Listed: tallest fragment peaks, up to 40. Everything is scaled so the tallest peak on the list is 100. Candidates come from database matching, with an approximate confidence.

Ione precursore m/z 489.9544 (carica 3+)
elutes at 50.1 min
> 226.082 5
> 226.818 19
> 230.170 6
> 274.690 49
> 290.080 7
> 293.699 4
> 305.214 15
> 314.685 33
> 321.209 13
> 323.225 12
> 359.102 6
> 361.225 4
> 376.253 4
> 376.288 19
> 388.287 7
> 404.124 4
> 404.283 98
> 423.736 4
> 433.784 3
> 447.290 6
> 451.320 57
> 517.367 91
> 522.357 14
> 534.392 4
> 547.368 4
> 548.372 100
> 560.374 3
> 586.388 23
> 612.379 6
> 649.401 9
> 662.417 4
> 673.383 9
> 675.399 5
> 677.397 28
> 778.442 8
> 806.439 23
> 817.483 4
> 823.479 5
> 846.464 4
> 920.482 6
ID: (+304.21)-VIC(+57.02)ENPK(+304.21), probability 0.99
Matched intensity: 72% | Backbone bonds with an ion: 6 of 6 | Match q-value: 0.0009 | Protein: Large ribosomal subunit protein bL36 (rpmJ, A0A1Z3N5X3) | Protein's organism: Bdellovibrio bacteriovorus | Precursor neutral mass: 1466.841 Da | Order not shown by the fragments: none
Explained peaks: y1 at 451.320, y2 at 548.372, y2++ at 274.690, y3 at 662.417, b1 at 404.283, b2 at 517.367, b3 at 677.397, b4 at 806.439, b5 at 920.482, a1 at 376.288, a3 at 649.401, a4 at 778.442, C(+57.02)E internal at 290.080, C(+57.02)EN internal at 404.124, tag ion at 305.214

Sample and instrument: Derived from Bdellovibrio bacteriovorus HD100. Sample details: strain: HD100 and K-12 MG1655; material: cell pellet; genotype: wild type; medium: Ca/HEPES buffer. Digestion protease: trypsin. MS used: Orbitrap Fusion Lumos.